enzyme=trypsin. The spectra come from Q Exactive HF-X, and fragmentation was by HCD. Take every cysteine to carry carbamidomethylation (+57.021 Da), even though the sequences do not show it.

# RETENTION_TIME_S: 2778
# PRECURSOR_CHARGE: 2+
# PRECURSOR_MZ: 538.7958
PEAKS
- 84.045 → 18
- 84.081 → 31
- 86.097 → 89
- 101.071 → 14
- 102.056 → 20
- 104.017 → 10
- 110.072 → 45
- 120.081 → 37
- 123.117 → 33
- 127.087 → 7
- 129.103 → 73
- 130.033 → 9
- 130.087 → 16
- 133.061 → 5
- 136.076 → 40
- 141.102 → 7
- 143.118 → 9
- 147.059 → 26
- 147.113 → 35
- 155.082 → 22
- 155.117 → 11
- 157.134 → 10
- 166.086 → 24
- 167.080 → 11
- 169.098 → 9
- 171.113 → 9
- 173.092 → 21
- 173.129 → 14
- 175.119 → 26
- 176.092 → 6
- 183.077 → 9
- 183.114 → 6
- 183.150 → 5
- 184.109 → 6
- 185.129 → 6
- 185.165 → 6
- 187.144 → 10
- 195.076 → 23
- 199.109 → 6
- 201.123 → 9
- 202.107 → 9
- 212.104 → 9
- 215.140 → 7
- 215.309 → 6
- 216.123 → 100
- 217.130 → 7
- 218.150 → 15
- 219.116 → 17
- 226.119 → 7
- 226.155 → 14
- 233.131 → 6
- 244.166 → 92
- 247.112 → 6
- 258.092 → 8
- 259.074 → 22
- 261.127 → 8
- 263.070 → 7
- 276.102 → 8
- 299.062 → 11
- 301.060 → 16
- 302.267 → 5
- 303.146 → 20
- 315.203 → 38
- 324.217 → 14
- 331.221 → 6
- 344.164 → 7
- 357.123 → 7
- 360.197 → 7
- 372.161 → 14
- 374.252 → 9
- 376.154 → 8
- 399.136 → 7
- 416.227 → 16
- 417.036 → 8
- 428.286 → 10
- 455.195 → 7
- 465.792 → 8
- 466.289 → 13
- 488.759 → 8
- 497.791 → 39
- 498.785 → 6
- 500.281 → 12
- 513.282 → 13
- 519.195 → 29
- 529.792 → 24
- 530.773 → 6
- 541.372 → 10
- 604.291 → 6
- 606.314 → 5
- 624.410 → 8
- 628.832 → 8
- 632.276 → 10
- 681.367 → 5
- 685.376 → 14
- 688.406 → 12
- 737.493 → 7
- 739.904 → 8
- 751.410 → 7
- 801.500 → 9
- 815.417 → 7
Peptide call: QM(ox)IM(ox)ILAPK, probability 99%
Mods: oxidation on M2 and oxidation on M4; Chemical formula: C47H85N11O13S2; Precursor mass error: +0.1 ppm; Explained intensity: 37%; Backbone bonds with an ion: 7 of 8; Precursor neutral mass: 1075.577 Da; Order taken from the database: Q1-M2
Fragment matches: imm(Q-NH3) = 84.045 | imm(K-NH3) = 84.081 | imm(L/I) = 86.097 | a1 = 101.071 | y1-H2O = 129.103 | y1-NH3 = 130.087 | y1 = 147.113 | b2-CH4SO = 212.104 | y2-H2O = 226.155 | y2 = 244.166 | b2-H2O = 258.092 | b2-NH3 = 259.074 | b2 = 276.102 | y3 = 315.203 | b3-NH3 = 372.161 | y4 = 428.286 | b4-NH3 = 519.195 | p-H2O 2+ = 529.792 | y5 = 541.372 | y6-CH4SO = 624.410 | b5-NH3 = 632.276 | y6 = 688.406 | y7-CH4SO = 737.493 | b7-H2O = 815.417